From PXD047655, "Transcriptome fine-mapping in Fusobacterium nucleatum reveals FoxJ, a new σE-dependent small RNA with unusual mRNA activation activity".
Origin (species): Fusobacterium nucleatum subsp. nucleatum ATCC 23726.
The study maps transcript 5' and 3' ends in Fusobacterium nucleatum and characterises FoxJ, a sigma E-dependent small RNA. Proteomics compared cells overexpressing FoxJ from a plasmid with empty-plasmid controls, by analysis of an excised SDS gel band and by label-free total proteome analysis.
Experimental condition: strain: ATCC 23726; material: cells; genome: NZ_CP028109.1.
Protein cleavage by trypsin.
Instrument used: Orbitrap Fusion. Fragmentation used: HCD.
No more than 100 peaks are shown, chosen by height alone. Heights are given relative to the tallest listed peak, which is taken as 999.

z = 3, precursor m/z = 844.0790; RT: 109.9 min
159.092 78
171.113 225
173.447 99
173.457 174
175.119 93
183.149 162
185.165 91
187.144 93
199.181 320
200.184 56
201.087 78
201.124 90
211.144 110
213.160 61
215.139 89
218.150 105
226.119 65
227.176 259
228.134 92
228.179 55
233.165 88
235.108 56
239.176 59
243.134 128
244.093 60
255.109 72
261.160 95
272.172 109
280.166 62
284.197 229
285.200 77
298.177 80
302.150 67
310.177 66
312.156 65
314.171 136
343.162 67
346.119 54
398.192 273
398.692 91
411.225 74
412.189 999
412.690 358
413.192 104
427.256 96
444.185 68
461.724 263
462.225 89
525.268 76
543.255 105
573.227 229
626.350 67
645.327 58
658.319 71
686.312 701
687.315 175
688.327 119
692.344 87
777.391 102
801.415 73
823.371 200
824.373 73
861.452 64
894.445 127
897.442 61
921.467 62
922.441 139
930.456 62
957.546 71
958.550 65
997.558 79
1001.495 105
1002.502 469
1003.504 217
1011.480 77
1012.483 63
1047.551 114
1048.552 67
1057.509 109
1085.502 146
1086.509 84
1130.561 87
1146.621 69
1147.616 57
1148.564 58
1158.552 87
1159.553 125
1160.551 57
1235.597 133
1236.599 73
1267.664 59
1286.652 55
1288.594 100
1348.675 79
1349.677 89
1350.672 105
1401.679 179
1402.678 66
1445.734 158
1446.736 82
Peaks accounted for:
y2 +YK	310.177
y3 +T	411.225
y4 +N	525.268
y5 +Y	688.327
y6 +L	801.415
y7 +E	930.456
y8 +A	1001.495
y9 +F	1148.564
y10 +S	1235.597
y11 +L	1348.675
y12 +P	1445.734
b4	444.185
b5 +E	573.227
b6 +I	686.312
b7 +H	823.371
b7++	412.189
b8 +V	922.441
b8++	461.724
b9 +Y	1085.502
b9++	543.255
y9-H2O	1130.561
b2-NH3	255.109
a6	658.319
a8	894.445
a9	1057.509
int(PLS-H2O)	280.166
int(PLS)	298.177
int(AEL)	314.171
int(PLSFAE)	645.327
b7++ M+1	412.690
b7++ M+2	413.192
b8++ M+1	462.225
b6 M+1	687.315
b7 M+1	824.373
b9 M+1	1086.509
y10 M+1	1236.599
y11 M+1	1349.677
y11 M+2	1350.672
y12 M+1	1446.736
Sequence: DRGDEIHVYPLSFAELYNTYK
Estimated confidence: 99%
Calculated mass: 2529.2176 Da | Matched intensity: 47% | Bonds covered: 16 of 20 | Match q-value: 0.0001 | Taxon: Fusobacterium nucleatum | Residues whose order the peaks leave open: D1-D4, Y20-K21